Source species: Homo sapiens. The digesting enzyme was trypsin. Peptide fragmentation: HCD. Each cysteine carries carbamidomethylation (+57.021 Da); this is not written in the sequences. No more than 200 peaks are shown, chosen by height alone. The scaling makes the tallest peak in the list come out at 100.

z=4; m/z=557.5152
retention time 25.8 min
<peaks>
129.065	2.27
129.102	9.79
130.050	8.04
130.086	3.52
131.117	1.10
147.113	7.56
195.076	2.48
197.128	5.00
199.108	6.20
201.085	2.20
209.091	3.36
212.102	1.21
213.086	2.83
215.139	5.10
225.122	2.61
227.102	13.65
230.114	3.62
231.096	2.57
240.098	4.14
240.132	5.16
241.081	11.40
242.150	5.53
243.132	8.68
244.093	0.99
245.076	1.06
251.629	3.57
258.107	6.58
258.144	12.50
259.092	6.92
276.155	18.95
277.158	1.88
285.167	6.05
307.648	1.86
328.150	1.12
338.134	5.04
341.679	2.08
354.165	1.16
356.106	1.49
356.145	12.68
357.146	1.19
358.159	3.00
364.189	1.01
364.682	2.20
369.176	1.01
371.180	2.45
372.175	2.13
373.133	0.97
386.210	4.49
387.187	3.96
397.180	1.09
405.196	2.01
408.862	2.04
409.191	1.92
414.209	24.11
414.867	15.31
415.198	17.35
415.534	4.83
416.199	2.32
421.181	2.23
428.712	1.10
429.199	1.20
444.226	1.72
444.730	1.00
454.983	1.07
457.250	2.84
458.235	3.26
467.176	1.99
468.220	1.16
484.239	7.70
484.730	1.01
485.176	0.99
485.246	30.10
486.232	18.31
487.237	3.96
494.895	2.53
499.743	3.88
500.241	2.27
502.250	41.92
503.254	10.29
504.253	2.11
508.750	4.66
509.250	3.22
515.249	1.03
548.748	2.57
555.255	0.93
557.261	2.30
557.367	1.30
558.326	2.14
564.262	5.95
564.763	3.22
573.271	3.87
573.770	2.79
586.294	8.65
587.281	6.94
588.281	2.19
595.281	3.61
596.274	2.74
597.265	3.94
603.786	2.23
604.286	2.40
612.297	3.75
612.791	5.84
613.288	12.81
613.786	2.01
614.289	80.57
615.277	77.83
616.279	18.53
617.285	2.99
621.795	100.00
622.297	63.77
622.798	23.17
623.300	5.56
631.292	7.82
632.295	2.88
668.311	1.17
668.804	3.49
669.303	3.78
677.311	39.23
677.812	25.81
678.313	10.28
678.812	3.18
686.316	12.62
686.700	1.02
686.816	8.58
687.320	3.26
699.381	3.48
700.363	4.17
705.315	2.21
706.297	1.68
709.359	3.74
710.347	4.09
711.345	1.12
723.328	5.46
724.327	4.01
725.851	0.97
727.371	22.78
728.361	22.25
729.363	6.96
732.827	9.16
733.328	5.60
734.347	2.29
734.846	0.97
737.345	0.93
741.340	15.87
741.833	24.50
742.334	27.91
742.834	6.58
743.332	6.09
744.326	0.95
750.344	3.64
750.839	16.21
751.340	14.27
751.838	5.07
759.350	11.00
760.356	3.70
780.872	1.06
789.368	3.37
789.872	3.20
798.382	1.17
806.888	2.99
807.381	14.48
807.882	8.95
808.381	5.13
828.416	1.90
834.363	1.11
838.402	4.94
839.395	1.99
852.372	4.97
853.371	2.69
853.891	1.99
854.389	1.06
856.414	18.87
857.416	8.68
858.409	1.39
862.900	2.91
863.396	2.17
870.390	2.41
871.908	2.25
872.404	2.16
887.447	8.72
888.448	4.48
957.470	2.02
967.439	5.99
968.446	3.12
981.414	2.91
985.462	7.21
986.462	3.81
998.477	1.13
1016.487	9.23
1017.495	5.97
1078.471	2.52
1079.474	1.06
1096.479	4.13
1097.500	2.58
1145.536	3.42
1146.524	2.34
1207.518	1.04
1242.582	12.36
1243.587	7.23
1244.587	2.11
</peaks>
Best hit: RQEAELQ[Deamidated]EPEEKQEPEEK
Confidence: 99%
Not ruled out: n/a
Protein's organism: Homo sapiens
Neutral mass: 2226.032 Da
Residues whose order the peaks leave open: R1-Q2
Interpreted peaks:
- 147.113: y1
- 276.155: y2
- 405.196: y3
- 502.250: y4
- 251.629: y4++
- 631.292: y5
- 759.350: y6
- 887.447: y7
- 444.226: y7++
- 1016.487: y8
- 508.750: y8++
- 1145.536: y9
- 573.271: y9++
- 1242.582: y10
- 621.795: y10++
- 414.867: y10+++
- 686.316: y11++
- 750.839: y12++
- 807.381: y13++
- 871.908: y14++
- 285.167: b2
- 414.209: b3
- 485.246: b4
- 614.289: b5
- 307.648: b5++
- 727.371: b6
- 364.189: b6++
- 856.414: b7
- 428.712: b7++
- 985.462: b8
- 129.102: y1-H2O
- 130.086: y1-NH3
- 258.144: y2-H2O
- 387.187: y3-H2O
- 484.239: y4-H2O
- 613.288: y5-H2O
- 741.340: y6-H2O
- 998.477: y8-H2O
- 499.743: y8-H2O++
- 564.262: y9-H2O++
- 612.791: y10-H2O++
- 677.311: y11-H2O++
- 741.833: y12-H2O++
- 798.382: y13-H2O++
- 862.900: y14-H2O++
- 397.180: b3-NH3
- 468.220: b4-NH3
- 596.274: b5-H2O
- 597.265: b5-NH3
- 709.359: b6-H2O
- 710.347: b6-NH3
- 838.402: b7-H2O
- 839.395: b7-NH3
- 967.439: b8-H2O
- 386.210: a3
- 457.250: a4
- 586.294: a5
- 699.381: a6
- 828.416: a7
- 199.108: int. EP-CO
- 201.085: int. EA
- 209.091: int. EP-H2O
- 215.139: int. EL-CO
- 225.122: int. EL-H2O
- 227.102: int. EP
- 230.114: int. QE-CO
- 231.096: int. Q[Deamidated]E-CO
- 240.098: int. QE-H2O
- 241.081: int. Q[Deamidated]E-H2O
- 243.132: int. EL
- 258.107: int. QE
- 259.092: int. Q[Deamidated]E
- 338.134: int. Q[Deamidated]EP-H2O
- 354.165: int. ELQ[Deamidated]-H2O
- 356.145: int. Q[Deamidated]EP
- 372.175: int. ELQ[Deamidated]
- 515.249: int. EEKQ
- 612.297: int. PEEKQ
- 277.158: y2 isotope
- 357.146: int. Q[Deamidated]EP isotope
- 415.198: y10+++ isotope
- 415.534: y10+++ 2nd isotope
- 444.730: y7++ isotope
- 500.241: y8-H2O++ isotope
- 503.254: y4 isotope
- 504.253: y4 2nd isotope
- 509.250: y8++ isotope
- 564.763: y9-H2O++ isotope
- 573.770: y9++ isotope
- 622.297: y10++ isotope
- 622.798: y10++ 2nd isotope
- 623.300: y10++ 3rd isotope
- 632.295: y5 isotope
- 677.812: y11-H2O++ isotope
- 678.313: y11-H2O++ 2nd isotope
- 678.812: y11-H2O++ 3rd isotope
- 686.816: y11++ isotope
- 687.320: y11++ 2nd isotope
- 711.345: b6-NH3 isotope
- 742.334: y12-H2O++ isotope
- 742.834: y12-H2O++ 2nd isotope
- 743.332: y12-H2O++ 3rd isotope
- 751.340: y12++ isotope
- 751.838: y12++ 2nd isotope
- 760.356: y6 isotope
- 807.882: y13++ isotope
- 808.381: y13++ 2nd isotope
- 857.416: b7 isotope
- 863.396: y14-H2O++ isotope
- 872.404: y14++ isotope
- 888.448: y7 isotope
- 968.446: b8-H2O isotope
- 986.462: b8 isotope
- 1017.495: y8 isotope
- 1243.587: y10 isotope
- 1244.587: y10 2nd isotope